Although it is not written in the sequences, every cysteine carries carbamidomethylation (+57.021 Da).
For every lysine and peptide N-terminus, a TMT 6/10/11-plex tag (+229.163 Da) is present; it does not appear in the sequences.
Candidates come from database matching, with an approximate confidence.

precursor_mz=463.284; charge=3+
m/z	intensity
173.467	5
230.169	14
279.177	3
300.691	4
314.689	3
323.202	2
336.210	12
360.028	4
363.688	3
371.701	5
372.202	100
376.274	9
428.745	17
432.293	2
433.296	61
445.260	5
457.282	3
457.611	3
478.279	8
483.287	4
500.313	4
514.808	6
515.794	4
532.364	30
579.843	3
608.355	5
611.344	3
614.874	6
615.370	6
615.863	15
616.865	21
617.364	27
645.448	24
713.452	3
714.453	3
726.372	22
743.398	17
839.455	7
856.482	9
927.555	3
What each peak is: 372.20: b5++; 433.30: y2; 532.36: y3; 645.45: y4; 726.37: b5-NH3; 743.40: b5; 428.75: b6++; 230.17: intact tag; 376.27: y1; 856.48: b6; 478.28: b7++; 839.46: b6-NH3; 483.29: b3-NH3; 500.31: b3; 457.61: prec-NH3+++; 611.34: b4-NH3; 363.69: b5-NH3++; 314.69: b4++; 457.28: prec-H2O+++
Suggested sequence: RGGQDLVGK [0.99]
Monoisotopic mass: 1386.8349 Da | From protein: L-asparaginase-like protein (CTHT_0041660, G0SAB3) | Position in protein: 139-147 | Precursor neutral mass: 1386.830 Da | Stretches of unproven order: R1-G3

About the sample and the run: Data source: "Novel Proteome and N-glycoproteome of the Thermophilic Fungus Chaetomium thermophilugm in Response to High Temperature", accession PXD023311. Species of origin: Thermochaetoides thermophila. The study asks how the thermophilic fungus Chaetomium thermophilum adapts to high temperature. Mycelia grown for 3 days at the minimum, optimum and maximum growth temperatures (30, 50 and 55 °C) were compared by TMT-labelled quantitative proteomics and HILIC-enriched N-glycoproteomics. Sample conditions: strain: CGMCC 3.17990; material: mycelium; medium: CCM medium; time: 3 days growth; temperature: 30, 50 and 55 °C mixed in one TMT set; fraction: 12. The digesting enzyme was trypsin. Fragmentation was carried out by HCD, with Q Exactive Plus as the instrument.